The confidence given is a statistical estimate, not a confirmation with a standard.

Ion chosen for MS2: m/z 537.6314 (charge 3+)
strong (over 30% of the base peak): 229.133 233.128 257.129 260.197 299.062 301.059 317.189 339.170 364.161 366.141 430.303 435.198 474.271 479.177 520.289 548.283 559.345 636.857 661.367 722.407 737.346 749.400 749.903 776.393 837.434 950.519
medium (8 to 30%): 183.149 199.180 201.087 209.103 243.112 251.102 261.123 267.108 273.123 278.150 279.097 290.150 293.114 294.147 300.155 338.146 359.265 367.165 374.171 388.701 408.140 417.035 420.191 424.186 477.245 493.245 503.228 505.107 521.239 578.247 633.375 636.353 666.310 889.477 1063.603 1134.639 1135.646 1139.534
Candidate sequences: {"LPEHALLDYEAVLK": "confident"}
Modified residues: none
Elemental formula: C75H119N17O22
Calculated monoisotopic mass: 1609.8716 Da
Precursor error: +0.5 ppm
Bond coverage: 11 of 13
Protein's organism: Chlorobaculum tepidum
Ion assignments:
- 548.283: b5
- 837.434: y7
- 661.367: b6
- 260.197: y2
- 435.198: int. PEHA
- 950.519: y8
- 430.303: y4
- 559.345: y5
- 722.407: y6
- 749.903: y13++ isotope
- 479.177: int. DYEA
- 749.400: y13++
- 636.857: y11++ isotope
- 364.161: int. PEH
- 520.289: a5
- 1135.646: y10 isotope
- 359.265: y3
- 889.477: b8
- 1134.639: y10
- 1063.603: y9
- 636.353: y11++
- 633.375: a6
- 300.155: int. EAV
- 408.140: int. DYE
- 338.146: int. EHA
- 183.149: a2
- 477.245: b4

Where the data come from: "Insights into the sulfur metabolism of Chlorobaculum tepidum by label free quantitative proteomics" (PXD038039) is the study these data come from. Material from Chlorobaculum tepidum TLS was analysed. The sample: material: whole cell lysate; time: 40 hours post incubation. The protein sample was treated with trypsin for digestion. Ion dissociation was performed by HCD.